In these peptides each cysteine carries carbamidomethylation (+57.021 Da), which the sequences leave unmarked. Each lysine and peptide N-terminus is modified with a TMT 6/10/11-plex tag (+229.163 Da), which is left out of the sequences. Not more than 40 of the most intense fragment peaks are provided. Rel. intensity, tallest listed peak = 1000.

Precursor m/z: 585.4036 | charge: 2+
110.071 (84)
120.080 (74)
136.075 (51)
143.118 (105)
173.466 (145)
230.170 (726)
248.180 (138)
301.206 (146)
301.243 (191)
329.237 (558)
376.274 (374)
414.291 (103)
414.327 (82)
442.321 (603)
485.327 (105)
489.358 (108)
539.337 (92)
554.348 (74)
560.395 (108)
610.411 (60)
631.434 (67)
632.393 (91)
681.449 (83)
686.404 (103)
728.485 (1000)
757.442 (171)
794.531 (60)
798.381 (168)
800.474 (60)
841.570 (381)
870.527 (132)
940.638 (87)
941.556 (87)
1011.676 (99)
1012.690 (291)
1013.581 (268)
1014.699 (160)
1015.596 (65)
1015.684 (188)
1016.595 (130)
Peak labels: y(1) = 376.274, y(2) = 489.358, y(3) = 560.395, y(4) = 631.434, y(5) = 728.485, y(6) = 841.570, b(1) = 329.237, b(2) = 442.321, b(4) = 610.411, b(5) = 681.449, b(6) = 794.531, a(1) = 301.243, a(2) = 414.327, tag ion = 230.170
Candidate: VLPAALK - 99%
PTMs: only the fixed ones | Elemental formula: C50[13C]8H102N10[15N]2O12 | Theoretical neutral mass: 1168.7949 Da | Precursor mass error: -1.9 ppm | Explained intensity: 58% | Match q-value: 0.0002 | Protein: Uncharacterized protein (CTHT_0026480, G0S6J9) | Position in protein: 383-389 | Species: Chaetomium thermophilum | Observed mass: 1168.793 Da | Stretches of unproven order: none

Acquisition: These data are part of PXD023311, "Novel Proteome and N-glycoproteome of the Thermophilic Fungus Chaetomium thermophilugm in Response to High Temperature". Species: Thermochaetoides thermophila. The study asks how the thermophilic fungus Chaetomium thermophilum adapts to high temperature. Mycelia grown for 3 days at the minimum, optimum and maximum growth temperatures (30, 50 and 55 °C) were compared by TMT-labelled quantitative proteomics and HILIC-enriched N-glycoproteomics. Sample conditions: strain: CGMCC 3.17990; material: mycelium; medium: CCM medium; time: 3 days growth; temperature: 30, 50 and 55 °C mixed in one TMT set; fraction: 10. The protein sample was treated with trypsin for digestion. Note that the data were acquired on Q Exactive Plus with HCD fragmentation.